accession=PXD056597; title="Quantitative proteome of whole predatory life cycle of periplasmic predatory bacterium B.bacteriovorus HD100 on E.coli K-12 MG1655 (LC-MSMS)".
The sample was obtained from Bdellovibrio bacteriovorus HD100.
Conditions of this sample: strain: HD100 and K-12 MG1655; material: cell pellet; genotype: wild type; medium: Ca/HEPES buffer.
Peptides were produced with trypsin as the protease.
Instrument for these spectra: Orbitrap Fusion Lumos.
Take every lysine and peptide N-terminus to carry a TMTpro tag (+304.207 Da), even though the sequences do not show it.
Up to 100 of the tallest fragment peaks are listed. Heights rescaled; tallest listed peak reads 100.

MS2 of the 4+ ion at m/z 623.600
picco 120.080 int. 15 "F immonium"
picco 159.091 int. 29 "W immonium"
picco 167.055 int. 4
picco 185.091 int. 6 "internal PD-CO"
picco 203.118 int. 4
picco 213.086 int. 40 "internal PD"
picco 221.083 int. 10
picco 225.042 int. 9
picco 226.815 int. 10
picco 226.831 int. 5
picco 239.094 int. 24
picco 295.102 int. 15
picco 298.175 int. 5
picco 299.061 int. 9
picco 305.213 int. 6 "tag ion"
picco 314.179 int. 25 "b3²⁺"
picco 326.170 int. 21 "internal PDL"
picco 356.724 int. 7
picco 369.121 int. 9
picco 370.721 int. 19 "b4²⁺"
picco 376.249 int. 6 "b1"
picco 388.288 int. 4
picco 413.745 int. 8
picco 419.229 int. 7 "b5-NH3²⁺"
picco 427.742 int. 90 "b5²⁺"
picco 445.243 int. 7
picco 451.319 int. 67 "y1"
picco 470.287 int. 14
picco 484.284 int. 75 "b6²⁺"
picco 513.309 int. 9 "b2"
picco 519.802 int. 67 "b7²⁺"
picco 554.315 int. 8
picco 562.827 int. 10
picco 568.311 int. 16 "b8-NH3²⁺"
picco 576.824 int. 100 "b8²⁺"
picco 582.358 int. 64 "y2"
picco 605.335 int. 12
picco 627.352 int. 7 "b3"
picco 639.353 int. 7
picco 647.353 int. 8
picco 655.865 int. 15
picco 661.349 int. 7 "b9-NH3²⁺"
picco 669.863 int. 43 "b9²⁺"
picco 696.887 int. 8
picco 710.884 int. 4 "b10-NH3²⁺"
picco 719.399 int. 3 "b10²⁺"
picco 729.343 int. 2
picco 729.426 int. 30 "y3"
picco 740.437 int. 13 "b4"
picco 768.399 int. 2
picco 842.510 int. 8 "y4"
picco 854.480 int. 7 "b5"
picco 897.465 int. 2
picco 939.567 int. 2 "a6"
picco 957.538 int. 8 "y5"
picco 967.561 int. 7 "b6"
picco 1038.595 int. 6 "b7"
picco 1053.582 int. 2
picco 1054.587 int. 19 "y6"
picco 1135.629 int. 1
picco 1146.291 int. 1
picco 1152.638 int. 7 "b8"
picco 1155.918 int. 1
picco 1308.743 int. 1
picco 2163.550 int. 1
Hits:
1. AHNLNLANWVPDLFMK [99%]
PTMs: only the fixed ones
Chemical formula: C103[13C]14H181N25[15N]4O28S
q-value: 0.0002
Taxon: Bdellovibrio bacteriovorus